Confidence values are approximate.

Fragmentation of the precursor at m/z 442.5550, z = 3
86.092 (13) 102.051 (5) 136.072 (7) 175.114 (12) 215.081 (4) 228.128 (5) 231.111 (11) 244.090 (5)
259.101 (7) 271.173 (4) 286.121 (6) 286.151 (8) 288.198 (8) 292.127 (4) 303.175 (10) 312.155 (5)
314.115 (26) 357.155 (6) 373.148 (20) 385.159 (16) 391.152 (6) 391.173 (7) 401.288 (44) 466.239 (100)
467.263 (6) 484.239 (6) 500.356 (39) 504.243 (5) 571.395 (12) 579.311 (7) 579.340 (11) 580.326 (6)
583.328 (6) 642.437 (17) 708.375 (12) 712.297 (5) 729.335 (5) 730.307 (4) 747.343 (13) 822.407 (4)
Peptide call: EFNLNELYQR
Est. probability: 0.99
PTMs: none
Elemental formula: C59H88N16O19
Calculated monoisotopic mass: 1324.6412 Da
Precursor error: +1.5 ppm
Bond coverage: 4 of 9
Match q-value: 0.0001
Taxon: Homo sapiens
Measured neutral mass: 1324.643 Da
Order taken from the database: E1-L4, E6-L7, Q9-R10
Annotation: 286.151 (y2-NH3); 303.175 (y2); 373.148 (b3-H2O); 466.239 (y3); 504.243 (b4); 708.375 (y5); 730.307 (b6-NH3); 822.407 (y6)

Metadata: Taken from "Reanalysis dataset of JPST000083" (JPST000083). The sample derives from Homo sapiens. iPSC protein digest analysed without prefractionation on a two-meter monolithic silica C18 capillary column coupled to a TripleTOF 5600; data searched with ProteinPilot, X!Tandem and Comet against UniProt/Swiss-Prot human. Conditions of this sample: strain: 414C2 induced pluripotent stem cell line; material: cells. Digestion protease: trypsin. These spectra were measured on TripleTOF 5600.